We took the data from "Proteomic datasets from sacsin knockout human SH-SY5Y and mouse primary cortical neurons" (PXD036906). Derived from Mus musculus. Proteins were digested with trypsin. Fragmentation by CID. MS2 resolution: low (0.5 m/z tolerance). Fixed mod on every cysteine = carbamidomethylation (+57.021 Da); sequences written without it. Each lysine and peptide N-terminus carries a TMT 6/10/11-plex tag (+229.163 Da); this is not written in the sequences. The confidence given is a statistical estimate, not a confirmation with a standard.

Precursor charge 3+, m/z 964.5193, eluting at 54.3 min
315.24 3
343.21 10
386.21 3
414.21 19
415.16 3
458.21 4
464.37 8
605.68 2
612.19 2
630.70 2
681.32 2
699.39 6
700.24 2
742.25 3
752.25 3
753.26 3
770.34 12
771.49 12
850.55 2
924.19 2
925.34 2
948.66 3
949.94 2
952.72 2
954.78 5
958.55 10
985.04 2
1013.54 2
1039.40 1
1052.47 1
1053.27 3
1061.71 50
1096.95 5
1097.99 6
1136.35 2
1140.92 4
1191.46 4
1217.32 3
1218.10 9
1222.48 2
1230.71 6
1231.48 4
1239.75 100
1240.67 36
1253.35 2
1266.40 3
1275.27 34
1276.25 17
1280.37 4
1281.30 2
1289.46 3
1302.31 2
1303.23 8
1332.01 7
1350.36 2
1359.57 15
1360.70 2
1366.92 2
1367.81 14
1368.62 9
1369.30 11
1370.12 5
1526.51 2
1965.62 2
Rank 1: LAPTSAPGPASVASSASGPERPSEAVLR - 99%
Mods: only the fixed ones | Mass error: +0.3 ppm | Share of listed intensity explained: 58% | Source protein: A-kinase anchoring protein 17A (Akap17a, A0AAA9WW07) | Residues: 204-231 | Neutral mass: 2890.536 Da | Order not fixed by the main ion series: P3-S5, P7-E20, R21-E24, A25-L27
Ion assignments: a1 (315.24), b1 (343.21), b2 (414.21), b2 isotope (415.16), y4 (458.21), y8++ (464.37), b5 (699.39), b5 isotope (700.24), b6 (770.34), parent-H2O+++ (958.55), y22++ (1061.71), y23++ (1096.95), b24++ (1218.10), y26-H2O++ (1230.71), y26++ (1239.75), y27++ (1275.27), b27-H2O++ (1350.36), b27++ (1359.57)